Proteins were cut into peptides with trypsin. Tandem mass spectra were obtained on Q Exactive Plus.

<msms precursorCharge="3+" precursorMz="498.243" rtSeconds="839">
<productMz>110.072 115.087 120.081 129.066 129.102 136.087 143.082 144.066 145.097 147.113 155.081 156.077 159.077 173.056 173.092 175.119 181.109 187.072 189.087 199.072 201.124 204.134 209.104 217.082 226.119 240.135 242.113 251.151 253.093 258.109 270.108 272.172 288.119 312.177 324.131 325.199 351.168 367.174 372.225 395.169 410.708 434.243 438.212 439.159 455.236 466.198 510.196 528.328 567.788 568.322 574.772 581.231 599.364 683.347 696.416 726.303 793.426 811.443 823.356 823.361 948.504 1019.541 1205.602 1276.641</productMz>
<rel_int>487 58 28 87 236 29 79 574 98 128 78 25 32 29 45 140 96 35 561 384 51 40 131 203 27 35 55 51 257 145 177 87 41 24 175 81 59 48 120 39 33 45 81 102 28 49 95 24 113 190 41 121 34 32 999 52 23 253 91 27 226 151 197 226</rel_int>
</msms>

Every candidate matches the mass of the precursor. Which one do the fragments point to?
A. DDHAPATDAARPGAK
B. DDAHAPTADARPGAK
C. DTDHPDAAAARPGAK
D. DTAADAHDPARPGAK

D, sequence DTAADAHDPARPGAK.

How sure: 99%
Peak annotations: [(147.11, "y1"), (372.23, "y4"), (528.33, "y5"), (599.36, "y6"), (696.42, "y7"), (811.44, "y8"), (948.50, "y9"), (1019.54, "y10"), (567.79, "y11(2+)"), (1205.60, "y12"), (1276.64, "y13"), (217.08, "b2"), (288.12, "b3"), (129.10, "y1-H2O"), (201.12, "y2-NH3"), (793.43, "y8-H2O"), (199.07, "b2-H2O"), (270.11, "b3-H2O"), (189.09, "a2"), (115.09, "int AA-CO"), (129.07, "int GA"), (143.08, "int AA"), (145.10, "int TA-CO"), (155.08, "int PG"), (159.08, "int AD-CO"), (173.09, "int TA"), (181.11, "int AH-CO"), (187.07, "int AD"), (209.10, "int AH"), (226.12, "int PGA"), (253.09, "int HD"), (258.11, "int AAD"), (324.13, "int DAH"), (325.20, "int PAR"), (395.17, "int ADAH"), (439.16, "int DAHD"), (110.07, "immonium H")]